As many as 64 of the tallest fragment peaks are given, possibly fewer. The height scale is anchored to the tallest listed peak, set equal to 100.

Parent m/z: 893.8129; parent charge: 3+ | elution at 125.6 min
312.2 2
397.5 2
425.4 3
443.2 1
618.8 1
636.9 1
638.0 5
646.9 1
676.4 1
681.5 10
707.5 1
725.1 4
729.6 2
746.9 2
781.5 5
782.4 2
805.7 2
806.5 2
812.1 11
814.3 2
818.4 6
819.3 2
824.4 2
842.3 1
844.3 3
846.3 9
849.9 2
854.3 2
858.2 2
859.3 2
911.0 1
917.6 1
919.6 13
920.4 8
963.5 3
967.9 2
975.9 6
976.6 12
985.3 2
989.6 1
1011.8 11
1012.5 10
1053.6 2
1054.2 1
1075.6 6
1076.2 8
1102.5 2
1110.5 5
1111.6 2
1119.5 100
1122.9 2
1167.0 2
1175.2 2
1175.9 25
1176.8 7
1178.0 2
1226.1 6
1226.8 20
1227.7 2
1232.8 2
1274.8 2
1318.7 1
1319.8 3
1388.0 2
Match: DLTISQAIFELSSPFLENKSQKAL
Probability: 99%
Modified residues: none
Molecular formula: C121H195N29O39
Monoisotopic mass: 2678.4167 Da
Error: +0.1 ppm
Bond coverage: 12 of 23
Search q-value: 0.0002
Species: Schizosaccharomyces pombe
Neutral mass: 2678.417 Da
Order not shown by the fragments: D1-L2, P14-L24
Peak identities: {"y11++": 638.0, "y12++": 681.5, "y13++": 725.1, "y14++": 781.5, "y15++": 846.3, "y16++": 919.6, "y17++": 975.9, "y18++": 1011.8, "y19++": 1075.6, "y20++": 1119.5, "y21++": 1175.9, "y22++": 1226.1, "y9-H2O+": 1012.5, "b4-H2O+": 425.4, "y22-H2O+++ or y22-NH3+++": 812.1}

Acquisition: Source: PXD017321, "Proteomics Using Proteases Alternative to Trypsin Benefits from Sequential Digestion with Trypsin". The sample derives from Schizosaccharomyces pombe OY26. Experimental condition: strain: oy26; material: whole cell lysate; extract: in-gel digest with AspN. Cleavage enzyme: Asp-N. How were the spectra acquired? On LTQ Orbitrap Elite, using CID. Fragments were measured at unit resolution, so match them within 0.5 m/z.